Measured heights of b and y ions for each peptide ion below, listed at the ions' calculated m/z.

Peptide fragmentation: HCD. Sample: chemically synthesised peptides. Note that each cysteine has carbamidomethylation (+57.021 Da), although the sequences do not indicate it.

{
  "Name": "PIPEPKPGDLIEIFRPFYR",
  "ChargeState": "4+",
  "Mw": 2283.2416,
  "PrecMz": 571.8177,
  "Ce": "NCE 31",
  "peaks": [[175.119,2,"y1"],[211.144,24,"b2"],[499.782,2,"y7(2+)"],[541.628,8,"y13(3+)"],[564.303,2,"y8(2+)"],[584.326,3,"y14(3+)"],[616.677,38,"y15(3+)"],[620.846,1,"y9(2+)"],[659.691,1,"y16(3+)"],[677.388,5,"y10(2+)"],[692.042,100,"y17(3+)"],[729.737,2,"y18(3+)"],[734.901,1,"y11(2+)"],[763.412,4,"y12(2+)"],[811.938,82,"y13(2+)"],[875.986,2,"y14(2+)"],[924.512,40,"y15(2+)"]]
}

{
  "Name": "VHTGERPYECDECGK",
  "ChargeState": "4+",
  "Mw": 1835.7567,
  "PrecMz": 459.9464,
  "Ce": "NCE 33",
  "peaks": [[147.113,21,"y1"],[204.134,43,"y2"],[237.135,100,"b2"],[338.182,14,"b3"],[340.677,11,"b6(2+)"],[364.165,66,"y3"],[384.636,3,"y6(2+)"],[389.204,9,"b7(2+)"],[470.735,43,"b8(2+)"],[493.208,28,"y4"],[535.257,31,"b9(2+)"],[608.234,33,"y5"],[615.272,5,"b10(2+)"],[672.786,4,"b11(2+)"],[768.265,11,"y6"]]
}

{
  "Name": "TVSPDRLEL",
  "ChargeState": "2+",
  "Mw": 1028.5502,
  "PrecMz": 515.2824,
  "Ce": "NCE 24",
  "peaks": [[132.102,3,"y1"],[201.123,45,"b2"],[261.145,1,"y2"],[288.155,14,"b3"],[371.708,6,"y6(2+)"],[374.229,1,"y3"],[385.208,1,"b4"],[385.214,1,"b7(2+)"],[415.224,28,"y7(2+)"],[449.735,2,"b8(2+)"],[464.759,1,"y8(2+)"],[530.330,1,"y4"],[645.357,2,"y5"],[656.336,1,"b6"],[742.409,30,"y6"],[769.420,1,"b7"],[829.441,100,"y7"],[898.463,3,"b8"],[928.510,1,"y8"]]
}

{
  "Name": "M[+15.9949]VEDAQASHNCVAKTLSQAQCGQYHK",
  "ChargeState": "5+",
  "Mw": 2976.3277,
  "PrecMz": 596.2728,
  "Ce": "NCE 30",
  "peaks": [[147.113,24,"y1"],[247.111,34,"b2"],[284.172,22,"y2"],[316.661,4,"y5(2+)"],[376.154,13,"b3"],[396.677,15,"y6(2+)"],[447.235,21,"y3"],[460.706,4,"y7(2+)"],[496.224,6,"y8(2+)"],[516.924,5,"y13(3+)"],[562.218,5,"b5"],[603.770,20,"y10(2+)"],[620.286,13,"b17(3+)"],[626.970,5,"y16(3+)"],[632.315,74,"y5"],[660.312,15,"y11(2+)"],[710.836,18,"y12(2+)"],[739.681,13,"y19(3+)"],[763.360,32,"y20(3+)"],[774.883,13,"y13(2+)"],[792.346,100,"y6"],[810.402,13,"y14(2+)"],[868.068,7,"y23(3+)"],[920.404,17,"y7"],[991.441,20,"y8"],[1206.532,6,"y10"]]
}

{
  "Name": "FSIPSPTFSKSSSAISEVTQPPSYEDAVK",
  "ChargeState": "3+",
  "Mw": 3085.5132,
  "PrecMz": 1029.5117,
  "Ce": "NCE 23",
  "peaks": [[147.113,4,"y1"],[235.108,6,"b2"],[503.248,19,"y9(2+)"],[712.856,3,"b14(2+)"],[730.377,3,"b7"],[812.914,5,"b16(2+)"],[877.436,9,"b17(2+)"],[877.445,9,"b8"],[908.436,11,"y8"],[926.970,7,"b18(2+)"],[977.494,5,"b19(2+)"],[1005.489,100,"y9"],[1041.523,6,"b20(2+)"],[1133.547,10,"y10"],[1234.595,15,"y11"],[1321.645,4,"y25(2+)"],[1333.663,3,"y12"],[1353.668,6,"b13"],[1370.172,10,"y26(2+)"],[1462.706,3,"y13"],[1537.790,4,"b15"],[1549.738,4,"y14"],[1753.864,2,"b17"]]
}

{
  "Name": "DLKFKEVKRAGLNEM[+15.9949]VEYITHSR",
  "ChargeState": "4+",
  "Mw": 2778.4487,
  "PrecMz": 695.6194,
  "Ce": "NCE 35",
  "peaks": [[175.119,94,"y1"],[200.109,10,"y3(2+)"],[229.118,32,"b2"],[250.632,11,"y4(2+)"],[262.151,25,"y2"],[307.174,4,"y5(2+)"],[357.213,9,"b3"],[388.706,14,"y6(2+)"],[399.210,30,"y3"],[453.227,7,"y7(2+)"],[500.258,100,"y4"],[500.628,4,"b13(3+)"],[504.282,17,"b4"],[543.642,28,"b14(3+)"],[576.279,5,"y9(2+)"],[592.654,35,"b15(3+)"],[613.342,64,"y5"],[668.691,14,"b17(3+)"],[693.417,9,"b12(2+)"],[750.438,24,"b13(2+)"],[759.399,12,"y19(3+)"],[761.419,14,"b6"],[776.405,97,"y6"],[814.960,41,"b14(2+)"],[888.477,33,"b15(2+)"],[905.448,52,"y7"],[938.011,12,"b16(2+)"],[1002.533,7,"b17(2+)"],[1004.516,18,"y8"]]
}